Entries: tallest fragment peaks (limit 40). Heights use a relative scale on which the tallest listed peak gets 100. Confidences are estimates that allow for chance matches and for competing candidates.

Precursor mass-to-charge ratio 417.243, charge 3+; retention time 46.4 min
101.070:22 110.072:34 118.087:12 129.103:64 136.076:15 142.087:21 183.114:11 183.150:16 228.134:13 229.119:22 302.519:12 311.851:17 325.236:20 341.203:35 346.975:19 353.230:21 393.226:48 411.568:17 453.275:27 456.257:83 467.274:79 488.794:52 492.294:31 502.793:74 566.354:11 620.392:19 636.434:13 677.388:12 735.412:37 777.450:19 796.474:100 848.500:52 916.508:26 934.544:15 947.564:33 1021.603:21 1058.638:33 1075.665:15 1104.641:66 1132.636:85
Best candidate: RLADLARHAQV, probability 99%
Modified residues: none
Elemental formula: C53H92N20O15
Theoretical neutral mass: 1248.7051 Da
Explained intensity: 48%
Bond coverage: 5 of 10
Source protein: Zinc finger protein 579 (ZNF579, Q8NAF0)
Protein positions: 423-433
Species: Homo sapiens
Neutral mass: 1248.707 Da
Fragment ions: 101.070 = imm(Q); 110.072 = imm(H); 118.087 = y1; 228.134 = y2-H2O; 229.119 = y2-NH3; 411.568 = precursor-NH3^3; 456.257 = b4; 467.274 = b8^2; 502.793 = b9^2; 796.474 = b7; 916.508 = b8-NH3; 1104.641 = a10; 1132.636 = b10

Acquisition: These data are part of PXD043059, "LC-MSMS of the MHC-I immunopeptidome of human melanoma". Sample species: Homo sapiens. The sample: extract: MHC class I immunoprecipitated peptides. Protease treatment was omitted before the peptides were measured. Mass spectrometer: orbitrap.